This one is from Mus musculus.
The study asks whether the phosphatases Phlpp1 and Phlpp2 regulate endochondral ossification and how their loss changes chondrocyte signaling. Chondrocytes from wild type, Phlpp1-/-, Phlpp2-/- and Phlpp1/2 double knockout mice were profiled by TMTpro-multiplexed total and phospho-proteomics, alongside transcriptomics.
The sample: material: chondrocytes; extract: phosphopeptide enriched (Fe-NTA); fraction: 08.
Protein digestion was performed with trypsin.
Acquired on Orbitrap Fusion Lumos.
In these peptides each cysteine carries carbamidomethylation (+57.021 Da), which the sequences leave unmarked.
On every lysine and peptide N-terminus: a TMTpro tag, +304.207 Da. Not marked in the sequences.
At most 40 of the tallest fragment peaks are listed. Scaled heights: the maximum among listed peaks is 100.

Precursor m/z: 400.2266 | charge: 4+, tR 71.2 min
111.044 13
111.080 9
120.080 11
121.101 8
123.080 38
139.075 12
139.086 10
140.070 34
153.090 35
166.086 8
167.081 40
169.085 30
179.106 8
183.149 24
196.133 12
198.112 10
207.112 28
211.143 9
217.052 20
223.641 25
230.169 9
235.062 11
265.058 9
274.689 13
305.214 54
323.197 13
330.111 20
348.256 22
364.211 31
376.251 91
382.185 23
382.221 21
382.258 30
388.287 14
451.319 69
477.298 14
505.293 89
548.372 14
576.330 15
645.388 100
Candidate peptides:
1. AEAPLPS(+79.97)PK, probability 98%
Modifications: phosphorylation on S7
Chemical formula: C57[13C]14H119N12[15N]4O22P
Monoisotopic mass: 1596.8774 Da
Explained intensity: 36%
Bond coverage: 5 of 8
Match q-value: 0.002
From protein: AHNAK nucleoprotein (Ahnak, E9Q616)
Position in protein: 4884-4892
Neutral mass: 1596.877 Da
Assignments: b1 376.25, b2 505.29, y1 451.32, cleaved tag 305.21, a1 348.26, b3 576.33, y2 548.37, a2 477.30, y2^2+ 274.69